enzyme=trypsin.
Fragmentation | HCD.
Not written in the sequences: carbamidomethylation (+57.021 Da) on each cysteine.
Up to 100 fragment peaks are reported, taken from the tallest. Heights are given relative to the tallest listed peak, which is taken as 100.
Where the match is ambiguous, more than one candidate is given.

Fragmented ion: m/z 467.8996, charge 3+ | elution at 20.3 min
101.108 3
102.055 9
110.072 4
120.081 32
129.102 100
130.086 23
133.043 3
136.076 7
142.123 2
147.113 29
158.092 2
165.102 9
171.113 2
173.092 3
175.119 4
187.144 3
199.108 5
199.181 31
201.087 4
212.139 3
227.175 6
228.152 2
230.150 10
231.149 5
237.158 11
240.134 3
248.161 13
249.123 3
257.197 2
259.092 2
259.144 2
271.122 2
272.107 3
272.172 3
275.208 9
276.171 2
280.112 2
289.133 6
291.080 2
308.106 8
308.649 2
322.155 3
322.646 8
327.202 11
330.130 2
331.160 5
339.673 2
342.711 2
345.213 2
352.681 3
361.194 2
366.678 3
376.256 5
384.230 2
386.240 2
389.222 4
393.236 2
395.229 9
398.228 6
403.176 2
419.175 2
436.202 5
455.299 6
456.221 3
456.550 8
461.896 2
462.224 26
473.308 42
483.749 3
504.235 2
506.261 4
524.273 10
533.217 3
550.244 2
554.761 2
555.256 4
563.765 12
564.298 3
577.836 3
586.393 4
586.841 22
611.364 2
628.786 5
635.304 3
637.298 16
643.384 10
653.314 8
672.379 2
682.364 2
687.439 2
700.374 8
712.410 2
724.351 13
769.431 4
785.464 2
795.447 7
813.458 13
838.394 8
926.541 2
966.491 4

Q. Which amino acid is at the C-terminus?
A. K (lysine).

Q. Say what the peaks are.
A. y1 = 147.113, y2 = 248.161, y3 = 395.229, y4 = 524.273, y5 = 653.314, y6 = 724.351, y7 = 838.394, y8 = 966.491, y8^2 = 483.749, y9^2 = 563.765, y10^2 = 637.298, b2 = 276.171, b3 = 436.202, b4 = 564.298, b5^2 = 339.673, b8^2 = 504.235, y1-H2O = 129.102, y1-NH3 = 130.086, y2-H2O = 230.150, y4-H2O = 506.261, y5-H2O = 635.304, y9-H2O^2 = 554.761, y9-NH3^2 = 555.256, y10-NH3^2 = 628.786, b2-NH3 = 259.144, b3-NH3 = 419.175, b5-NH3^2 = 331.160, b6-NH3^2 = 366.678, a1 = 101.108, precursor-H2O^3 = 461.896, precursor-NH3^3 = 462.224, AEE internal = 330.130, CKN internal = 403.176, FCKN internal = 550.244, imm. E = 102.055, imm. F = 120.081, imm. C(cam) = 133.043

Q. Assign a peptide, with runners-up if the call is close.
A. KFCKNAEEFTK [99%]